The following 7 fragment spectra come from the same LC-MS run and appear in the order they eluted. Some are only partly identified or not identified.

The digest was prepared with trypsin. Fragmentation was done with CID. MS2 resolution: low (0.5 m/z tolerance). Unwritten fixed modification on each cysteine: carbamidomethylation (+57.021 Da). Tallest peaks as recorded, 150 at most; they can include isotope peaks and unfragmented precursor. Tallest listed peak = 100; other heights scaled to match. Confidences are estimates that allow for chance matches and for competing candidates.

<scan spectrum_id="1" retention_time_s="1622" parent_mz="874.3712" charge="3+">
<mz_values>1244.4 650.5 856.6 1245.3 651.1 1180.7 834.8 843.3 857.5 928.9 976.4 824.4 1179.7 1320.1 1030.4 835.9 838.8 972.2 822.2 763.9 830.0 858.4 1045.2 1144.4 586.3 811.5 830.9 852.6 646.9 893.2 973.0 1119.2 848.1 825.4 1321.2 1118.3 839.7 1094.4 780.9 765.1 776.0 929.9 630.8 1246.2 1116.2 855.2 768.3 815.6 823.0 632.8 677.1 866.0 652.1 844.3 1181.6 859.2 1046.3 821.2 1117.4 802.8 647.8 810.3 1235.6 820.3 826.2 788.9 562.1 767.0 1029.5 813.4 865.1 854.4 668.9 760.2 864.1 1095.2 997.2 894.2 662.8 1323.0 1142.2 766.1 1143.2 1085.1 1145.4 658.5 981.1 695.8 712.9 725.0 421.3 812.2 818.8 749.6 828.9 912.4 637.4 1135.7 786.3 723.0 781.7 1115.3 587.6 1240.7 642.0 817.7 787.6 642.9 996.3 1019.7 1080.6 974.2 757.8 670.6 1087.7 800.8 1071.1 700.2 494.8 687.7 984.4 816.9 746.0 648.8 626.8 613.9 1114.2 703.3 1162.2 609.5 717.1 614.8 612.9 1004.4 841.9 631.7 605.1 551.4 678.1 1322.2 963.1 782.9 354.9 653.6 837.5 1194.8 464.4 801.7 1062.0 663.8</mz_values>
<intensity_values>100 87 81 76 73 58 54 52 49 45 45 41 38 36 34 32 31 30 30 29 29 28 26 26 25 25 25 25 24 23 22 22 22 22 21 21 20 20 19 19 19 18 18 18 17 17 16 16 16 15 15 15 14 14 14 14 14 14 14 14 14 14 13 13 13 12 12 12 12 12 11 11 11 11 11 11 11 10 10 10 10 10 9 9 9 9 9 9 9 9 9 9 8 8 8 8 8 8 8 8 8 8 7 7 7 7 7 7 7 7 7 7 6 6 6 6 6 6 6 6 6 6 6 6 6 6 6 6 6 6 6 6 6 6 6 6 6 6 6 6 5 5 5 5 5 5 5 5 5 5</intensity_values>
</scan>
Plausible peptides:
#1 KGDKPEGESGDAEPMDAAASN[+0.9840]GATAEN at M+1 90%
Share of listed intensity explained: 21%; Measured neutral mass: 2620.092 Da (M+1 peak)
Fragment assignments:
  1244.4 b26++
  650.5 b13++
  928.9 b19++
  1179.7 b25++
  1320.1 y14
  1030.4 b21++
  972.2 b20++
  822.2 b16++
  763.9 y8
  1144.4 b24++
  893.2 b18++
  1321.2 y14 iso1
  677.1 y7
  562.1 y6
  746.0 y8-H2O
  678.1 y7 iso1

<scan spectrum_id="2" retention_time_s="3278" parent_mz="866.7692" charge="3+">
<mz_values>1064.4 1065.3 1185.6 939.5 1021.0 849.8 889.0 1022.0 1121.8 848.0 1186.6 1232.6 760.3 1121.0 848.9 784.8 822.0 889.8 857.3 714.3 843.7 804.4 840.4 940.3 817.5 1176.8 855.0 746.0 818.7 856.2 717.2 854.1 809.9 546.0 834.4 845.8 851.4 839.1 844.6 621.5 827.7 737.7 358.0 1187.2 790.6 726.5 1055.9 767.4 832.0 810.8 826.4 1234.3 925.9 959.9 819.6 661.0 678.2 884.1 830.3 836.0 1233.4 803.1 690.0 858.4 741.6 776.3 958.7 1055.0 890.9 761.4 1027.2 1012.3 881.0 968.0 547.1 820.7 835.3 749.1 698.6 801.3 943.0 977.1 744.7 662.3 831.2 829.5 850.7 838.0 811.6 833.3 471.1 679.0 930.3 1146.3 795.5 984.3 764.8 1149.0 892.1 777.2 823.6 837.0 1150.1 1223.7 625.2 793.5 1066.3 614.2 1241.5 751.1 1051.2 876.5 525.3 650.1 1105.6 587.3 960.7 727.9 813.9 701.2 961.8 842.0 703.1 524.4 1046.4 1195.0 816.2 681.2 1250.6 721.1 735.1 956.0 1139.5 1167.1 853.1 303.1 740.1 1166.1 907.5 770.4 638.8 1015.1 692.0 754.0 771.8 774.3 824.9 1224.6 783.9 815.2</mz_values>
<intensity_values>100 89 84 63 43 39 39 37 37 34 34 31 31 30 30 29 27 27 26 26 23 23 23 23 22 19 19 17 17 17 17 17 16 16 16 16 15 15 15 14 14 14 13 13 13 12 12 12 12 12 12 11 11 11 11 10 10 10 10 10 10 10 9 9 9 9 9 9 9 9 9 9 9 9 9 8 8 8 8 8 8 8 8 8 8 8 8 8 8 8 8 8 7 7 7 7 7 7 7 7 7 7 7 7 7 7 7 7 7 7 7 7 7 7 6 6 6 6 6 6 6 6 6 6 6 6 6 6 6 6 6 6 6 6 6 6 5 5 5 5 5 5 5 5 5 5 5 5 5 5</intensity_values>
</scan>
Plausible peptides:
#1 VEELSYTGSYLDIEKPIN[+0.9840]AGDRK 95%
Precursor error: -0.1 ppm; Share of listed intensity explained: 20%; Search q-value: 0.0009; Measured neutral mass: 2597.286 Da
Fragment assignments:
  1064.4 y19++
  1185.6 y21++
  939.5 y17++
  1021.0 y18++
  889.0 y16++
  1121.0 y20++
  804.4 b7-H2O
  621.5 y11++
  358.0 b3
  1027.2 b18++
  303.1 y2

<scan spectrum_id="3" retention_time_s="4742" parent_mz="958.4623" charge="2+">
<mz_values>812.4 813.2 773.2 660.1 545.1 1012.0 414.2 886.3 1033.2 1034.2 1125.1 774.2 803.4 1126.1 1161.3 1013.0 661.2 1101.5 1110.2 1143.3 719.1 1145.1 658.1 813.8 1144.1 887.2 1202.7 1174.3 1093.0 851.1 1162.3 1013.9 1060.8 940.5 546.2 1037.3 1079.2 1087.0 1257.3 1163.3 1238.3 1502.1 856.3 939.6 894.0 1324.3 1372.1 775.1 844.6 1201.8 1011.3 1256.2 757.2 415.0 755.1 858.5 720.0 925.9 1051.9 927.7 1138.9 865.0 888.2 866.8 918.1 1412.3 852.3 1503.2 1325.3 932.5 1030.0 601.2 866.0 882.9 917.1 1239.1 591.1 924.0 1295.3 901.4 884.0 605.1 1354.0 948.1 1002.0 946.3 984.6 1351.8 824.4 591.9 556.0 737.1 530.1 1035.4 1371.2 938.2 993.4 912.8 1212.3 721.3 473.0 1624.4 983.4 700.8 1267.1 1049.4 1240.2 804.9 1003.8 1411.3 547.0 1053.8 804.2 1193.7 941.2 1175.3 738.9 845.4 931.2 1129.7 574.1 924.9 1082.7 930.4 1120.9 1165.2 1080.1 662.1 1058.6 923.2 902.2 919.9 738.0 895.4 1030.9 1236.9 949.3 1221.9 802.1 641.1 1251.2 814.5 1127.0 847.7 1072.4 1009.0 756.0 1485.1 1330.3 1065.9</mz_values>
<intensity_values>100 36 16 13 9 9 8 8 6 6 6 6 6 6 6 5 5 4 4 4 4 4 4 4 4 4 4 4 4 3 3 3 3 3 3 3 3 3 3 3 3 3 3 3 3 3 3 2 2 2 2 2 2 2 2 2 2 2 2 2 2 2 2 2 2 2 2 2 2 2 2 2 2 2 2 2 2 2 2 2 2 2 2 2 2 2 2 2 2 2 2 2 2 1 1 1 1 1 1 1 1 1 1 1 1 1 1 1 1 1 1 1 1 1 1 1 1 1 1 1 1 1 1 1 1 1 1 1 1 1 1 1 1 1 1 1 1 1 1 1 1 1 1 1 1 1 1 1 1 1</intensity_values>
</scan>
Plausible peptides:
#1 EYPN[+0.9840]SYQFIIDMPGLK 85%
#2 EYPNSYQ[+0.9840]FIIDMPGLK 10%
Too few site-determining ions to place the modification firmly.
Precursor error: +1.4 ppm; Share of listed intensity explained: 45%; Measured neutral mass: 1914.910 Da
Fragment assignments, assuming the first:
  812.4 y14++
  773.2 y7
  660.1 y6
  545.1 y5
  1012.0 b8-H2O
  414.2 y4
  886.3 y8
  1033.2 y9
  1125.1 b9-H2O
  774.2 y7 iso1
  1161.3 y10
  1013.0 b8-H2O iso1
  661.2 y6 iso1
  1143.3 b9
  1144.1 b9 iso1
  887.2 y8 iso1
  1162.3 y10 iso1
  546.2 y5 iso1
  1238.3 b10-H2O
  415.0 y4 iso1
  755.1 b6
  865.0 b7-H2O
  1239.1 b10-H2O iso1
  756.0 b6 iso1

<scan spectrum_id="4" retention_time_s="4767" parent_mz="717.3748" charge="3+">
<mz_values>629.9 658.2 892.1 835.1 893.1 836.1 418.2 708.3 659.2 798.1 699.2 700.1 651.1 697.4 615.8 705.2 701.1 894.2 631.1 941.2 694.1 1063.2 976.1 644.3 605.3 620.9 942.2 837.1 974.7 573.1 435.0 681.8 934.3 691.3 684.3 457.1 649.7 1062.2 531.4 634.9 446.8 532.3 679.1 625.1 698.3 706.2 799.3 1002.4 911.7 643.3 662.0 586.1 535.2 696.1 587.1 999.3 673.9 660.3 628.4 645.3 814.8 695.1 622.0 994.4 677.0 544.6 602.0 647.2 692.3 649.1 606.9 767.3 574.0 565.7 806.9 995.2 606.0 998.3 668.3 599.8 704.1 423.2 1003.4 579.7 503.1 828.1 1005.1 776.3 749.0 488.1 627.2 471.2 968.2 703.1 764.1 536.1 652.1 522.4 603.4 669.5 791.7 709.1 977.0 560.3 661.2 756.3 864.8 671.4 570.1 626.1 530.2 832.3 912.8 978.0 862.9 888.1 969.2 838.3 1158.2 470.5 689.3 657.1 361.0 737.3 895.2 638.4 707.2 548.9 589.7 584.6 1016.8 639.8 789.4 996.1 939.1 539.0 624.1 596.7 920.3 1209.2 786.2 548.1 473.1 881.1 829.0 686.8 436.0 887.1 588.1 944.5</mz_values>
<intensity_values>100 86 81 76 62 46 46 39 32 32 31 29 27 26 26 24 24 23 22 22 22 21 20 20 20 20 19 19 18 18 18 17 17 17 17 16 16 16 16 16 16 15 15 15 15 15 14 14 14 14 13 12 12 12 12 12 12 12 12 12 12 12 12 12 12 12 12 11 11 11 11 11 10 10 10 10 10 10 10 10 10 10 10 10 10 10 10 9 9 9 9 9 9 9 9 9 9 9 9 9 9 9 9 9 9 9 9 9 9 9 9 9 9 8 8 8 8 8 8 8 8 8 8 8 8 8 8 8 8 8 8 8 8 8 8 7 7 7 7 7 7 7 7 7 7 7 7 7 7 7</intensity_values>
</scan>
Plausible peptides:
#1 LGKN[+0.9840]GVEEIFGLGPLSDFEK 85%
Precursor error: +3.8 ppm; Share of listed intensity explained: 27%; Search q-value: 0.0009; Measured neutral mass: 2149.103 Da
Fragment assignments:
  629.9 b12++
  658.2 b13++
  892.1 y8
  835.1 y7
  836.1 y7 iso1
  418.2 y7++
  699.2 b7
  941.2 b9
  605.3 y11++
  573.1 b11++
  1062.2 y10
  625.1 y5
  1002.4 b19++
  544.6 b10++
  806.9 b16++
  828.1 b8
  570.1 b6
  1209.2 y11

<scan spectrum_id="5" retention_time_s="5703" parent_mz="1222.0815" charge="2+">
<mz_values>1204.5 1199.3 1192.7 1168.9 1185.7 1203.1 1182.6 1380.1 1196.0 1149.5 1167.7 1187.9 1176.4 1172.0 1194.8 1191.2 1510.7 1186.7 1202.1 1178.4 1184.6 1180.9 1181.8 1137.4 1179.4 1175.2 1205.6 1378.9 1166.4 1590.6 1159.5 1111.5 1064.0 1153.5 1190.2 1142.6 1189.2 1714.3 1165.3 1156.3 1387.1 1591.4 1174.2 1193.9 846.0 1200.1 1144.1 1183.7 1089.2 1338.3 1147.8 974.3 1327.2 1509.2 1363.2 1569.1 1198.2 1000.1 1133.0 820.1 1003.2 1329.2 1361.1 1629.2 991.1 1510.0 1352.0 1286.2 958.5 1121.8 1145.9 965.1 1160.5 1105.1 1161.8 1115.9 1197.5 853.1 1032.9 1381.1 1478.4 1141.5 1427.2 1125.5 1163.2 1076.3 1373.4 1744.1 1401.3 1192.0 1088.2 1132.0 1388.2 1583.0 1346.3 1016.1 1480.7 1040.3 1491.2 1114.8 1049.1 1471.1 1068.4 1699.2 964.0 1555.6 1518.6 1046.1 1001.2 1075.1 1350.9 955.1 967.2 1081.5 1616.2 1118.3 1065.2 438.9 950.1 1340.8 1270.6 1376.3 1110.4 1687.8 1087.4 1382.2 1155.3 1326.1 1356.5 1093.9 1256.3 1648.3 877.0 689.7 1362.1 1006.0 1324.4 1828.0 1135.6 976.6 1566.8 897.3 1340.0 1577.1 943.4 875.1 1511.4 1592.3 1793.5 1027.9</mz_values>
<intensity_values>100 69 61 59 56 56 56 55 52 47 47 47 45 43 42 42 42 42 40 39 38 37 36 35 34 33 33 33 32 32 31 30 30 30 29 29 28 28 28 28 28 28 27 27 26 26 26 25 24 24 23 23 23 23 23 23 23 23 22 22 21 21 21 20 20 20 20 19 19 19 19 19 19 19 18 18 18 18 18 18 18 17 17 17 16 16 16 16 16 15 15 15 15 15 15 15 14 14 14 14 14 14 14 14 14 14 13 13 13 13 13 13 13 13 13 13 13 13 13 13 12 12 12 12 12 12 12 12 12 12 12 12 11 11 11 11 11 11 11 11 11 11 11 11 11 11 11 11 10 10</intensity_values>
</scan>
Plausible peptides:
#1 DVSSLFTDVVNCMQTENLELK at M+1 40%
Measured neutral mass: 2442.148 Da (M+1 peak)
Fragment assignments:
  974.3 y8

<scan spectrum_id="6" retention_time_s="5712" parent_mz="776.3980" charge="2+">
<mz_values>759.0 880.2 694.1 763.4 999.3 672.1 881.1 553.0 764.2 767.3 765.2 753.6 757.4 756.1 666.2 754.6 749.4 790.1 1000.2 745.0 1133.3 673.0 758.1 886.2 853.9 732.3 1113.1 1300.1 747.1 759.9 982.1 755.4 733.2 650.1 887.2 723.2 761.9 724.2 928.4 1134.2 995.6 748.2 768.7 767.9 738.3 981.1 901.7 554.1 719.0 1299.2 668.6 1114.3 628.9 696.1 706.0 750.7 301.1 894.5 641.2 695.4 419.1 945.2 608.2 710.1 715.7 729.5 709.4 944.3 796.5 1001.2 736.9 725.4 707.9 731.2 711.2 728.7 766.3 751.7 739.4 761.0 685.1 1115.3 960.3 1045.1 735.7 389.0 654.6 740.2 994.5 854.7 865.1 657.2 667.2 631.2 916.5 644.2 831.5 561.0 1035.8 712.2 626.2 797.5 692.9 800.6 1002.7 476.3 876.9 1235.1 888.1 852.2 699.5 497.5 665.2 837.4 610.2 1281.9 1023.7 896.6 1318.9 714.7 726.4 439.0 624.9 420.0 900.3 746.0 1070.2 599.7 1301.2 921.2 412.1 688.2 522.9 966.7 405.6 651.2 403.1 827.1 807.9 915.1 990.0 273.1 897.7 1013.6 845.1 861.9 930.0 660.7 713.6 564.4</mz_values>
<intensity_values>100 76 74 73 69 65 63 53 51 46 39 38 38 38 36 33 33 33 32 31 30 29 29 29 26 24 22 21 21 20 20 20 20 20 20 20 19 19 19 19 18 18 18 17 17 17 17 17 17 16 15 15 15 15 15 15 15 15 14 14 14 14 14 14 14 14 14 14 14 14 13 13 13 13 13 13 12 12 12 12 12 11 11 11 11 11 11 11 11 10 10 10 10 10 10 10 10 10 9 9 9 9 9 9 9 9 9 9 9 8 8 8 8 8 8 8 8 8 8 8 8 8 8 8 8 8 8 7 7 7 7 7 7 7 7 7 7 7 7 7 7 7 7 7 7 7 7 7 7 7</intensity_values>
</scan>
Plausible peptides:
#1 GM[+15.9949]LTGPVTILNWSF 40%
Measured neutral mass: 1550.781 Da
Fragment assignments:
  880.2 y7
  999.3 b10
  672.1 b7
  553.0 y4
  767.3 precursor-H2O++
  666.2 y5
  1000.2 b10 iso1
  1133.3 y10
  673.0 b7 iso1
  886.2 b9
  887.2 b9 iso1
  1134.2 y10 iso1
  554.1 y4 iso1
  419.1 b4
  667.2 y5 iso1
  439.0 y3

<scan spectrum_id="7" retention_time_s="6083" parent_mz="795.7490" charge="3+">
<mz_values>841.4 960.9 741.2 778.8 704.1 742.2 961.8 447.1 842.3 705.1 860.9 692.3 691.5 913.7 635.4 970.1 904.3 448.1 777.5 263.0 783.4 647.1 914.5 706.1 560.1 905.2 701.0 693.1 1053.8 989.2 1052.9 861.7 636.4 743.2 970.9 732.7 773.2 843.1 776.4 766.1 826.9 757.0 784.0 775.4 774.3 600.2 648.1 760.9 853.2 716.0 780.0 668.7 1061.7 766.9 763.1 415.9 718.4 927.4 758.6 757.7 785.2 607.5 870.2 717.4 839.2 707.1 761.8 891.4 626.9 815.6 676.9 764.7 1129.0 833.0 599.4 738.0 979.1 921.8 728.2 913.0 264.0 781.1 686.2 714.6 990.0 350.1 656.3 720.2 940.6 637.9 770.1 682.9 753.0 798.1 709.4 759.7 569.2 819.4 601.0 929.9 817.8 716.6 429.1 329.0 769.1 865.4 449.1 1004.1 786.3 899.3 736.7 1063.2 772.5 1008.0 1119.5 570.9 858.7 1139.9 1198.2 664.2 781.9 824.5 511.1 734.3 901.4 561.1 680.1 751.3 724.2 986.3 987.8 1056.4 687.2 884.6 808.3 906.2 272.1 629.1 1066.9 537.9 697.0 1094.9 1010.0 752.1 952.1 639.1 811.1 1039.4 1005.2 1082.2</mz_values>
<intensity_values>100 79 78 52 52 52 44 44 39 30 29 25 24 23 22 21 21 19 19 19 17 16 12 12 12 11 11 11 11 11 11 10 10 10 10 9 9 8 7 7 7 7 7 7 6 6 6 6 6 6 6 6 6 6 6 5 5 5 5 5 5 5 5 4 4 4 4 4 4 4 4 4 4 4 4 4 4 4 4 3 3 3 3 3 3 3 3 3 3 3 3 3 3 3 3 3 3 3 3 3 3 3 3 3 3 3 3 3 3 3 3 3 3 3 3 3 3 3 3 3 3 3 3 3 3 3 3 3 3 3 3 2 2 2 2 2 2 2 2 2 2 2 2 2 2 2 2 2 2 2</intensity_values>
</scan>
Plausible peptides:
#1 TANEPSAGTQAAVALVLSGSLPSPF 90%
Precursor error: +1.2 ppm; Share of listed intensity explained: 44%; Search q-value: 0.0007; Measured neutral mass: 2384.225 Da
Fragment assignments:
  841.4 b18++
  960.9 b21-H2O++
  741.2 b16++
  704.1 y7
  447.1 y4
  705.1 y7 iso1
  860.9 b19-H2O++
  692.3 b15++
  913.7 b20++
  635.4 b14++
  970.1 b21++
  904.3 y9
  263.0 y2
  647.1 y6
  560.1 y5
  905.2 y9 iso1
  1052.9 b23-H2O++
  773.2 y8-H2O
  648.1 y6 iso1
  415.9 b4
  728.2 b8
  350.1 y3
  561.1 y5 iso1